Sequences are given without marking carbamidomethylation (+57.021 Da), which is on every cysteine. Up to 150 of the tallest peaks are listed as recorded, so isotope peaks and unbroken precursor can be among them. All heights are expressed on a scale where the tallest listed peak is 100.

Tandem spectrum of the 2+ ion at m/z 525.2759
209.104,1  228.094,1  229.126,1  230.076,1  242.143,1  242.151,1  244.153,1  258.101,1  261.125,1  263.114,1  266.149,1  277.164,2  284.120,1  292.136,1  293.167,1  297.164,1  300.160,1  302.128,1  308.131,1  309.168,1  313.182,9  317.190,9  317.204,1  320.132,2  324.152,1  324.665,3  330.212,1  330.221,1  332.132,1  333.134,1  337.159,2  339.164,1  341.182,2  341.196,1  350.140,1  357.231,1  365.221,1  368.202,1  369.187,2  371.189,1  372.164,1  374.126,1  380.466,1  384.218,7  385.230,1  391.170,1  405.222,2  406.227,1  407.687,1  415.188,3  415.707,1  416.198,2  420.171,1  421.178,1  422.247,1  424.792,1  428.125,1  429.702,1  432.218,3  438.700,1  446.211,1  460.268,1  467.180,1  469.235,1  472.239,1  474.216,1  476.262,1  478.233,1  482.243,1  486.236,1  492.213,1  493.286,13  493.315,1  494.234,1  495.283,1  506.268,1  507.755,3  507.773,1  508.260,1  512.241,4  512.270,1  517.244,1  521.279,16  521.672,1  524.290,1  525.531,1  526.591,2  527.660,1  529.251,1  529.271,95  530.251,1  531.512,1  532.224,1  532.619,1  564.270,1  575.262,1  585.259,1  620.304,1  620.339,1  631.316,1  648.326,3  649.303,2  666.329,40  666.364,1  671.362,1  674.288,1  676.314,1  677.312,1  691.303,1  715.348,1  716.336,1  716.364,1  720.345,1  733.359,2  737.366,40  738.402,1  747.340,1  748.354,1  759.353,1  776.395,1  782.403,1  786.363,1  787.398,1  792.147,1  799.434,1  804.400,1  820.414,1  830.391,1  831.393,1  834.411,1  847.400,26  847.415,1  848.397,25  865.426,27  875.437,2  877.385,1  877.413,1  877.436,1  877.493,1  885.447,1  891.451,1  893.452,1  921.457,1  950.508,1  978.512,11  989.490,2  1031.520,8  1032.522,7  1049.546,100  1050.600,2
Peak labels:
ion	m/z
y3	317.190
y4	432.218
y5	529.271
y6	666.329
y7	737.366
y7^2	369.187
y8	865.426
y9	978.512
b3	313.182
b4	384.218
b5	521.279
b7	733.359
b8	804.400
b9	875.437
y2-NH3	229.126
y3-NH3	300.160
y4-NH3	415.188
y5-NH3	512.241
y6-H2O	648.326
y6-NH3	649.303
y6-H2O^2	324.665
y7-NH3	720.345
y8-H2O	847.415
b7-H2O	715.348
b7-NH3	716.336
b9-NH3^2	429.702
a5	493.286
precursor	1049.546
internal-AH	209.104
internal-LQ	242.151
internal-QAH	337.159
internal-AHPD	421.178
What it could be:
1) ALQAHPDAAR (confident)
Chemical formula: C44H72N16O14
Bond coverage: 9 of 9
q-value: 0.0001
Protein match: Oligoendopeptidase F (CCNA_03422, A0A0H3CEW3)
Residues: 132-141
Neutral mass: 1048.537 Da
Order not fixed by the main ion series: none

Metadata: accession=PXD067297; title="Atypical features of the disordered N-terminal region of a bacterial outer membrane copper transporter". Sample species: Caulobacter vibrioides NA1000. The sample: strain: NA1000; medium: PYE. Proteins were digested with trypsin. Instrument = timsTOF Pro.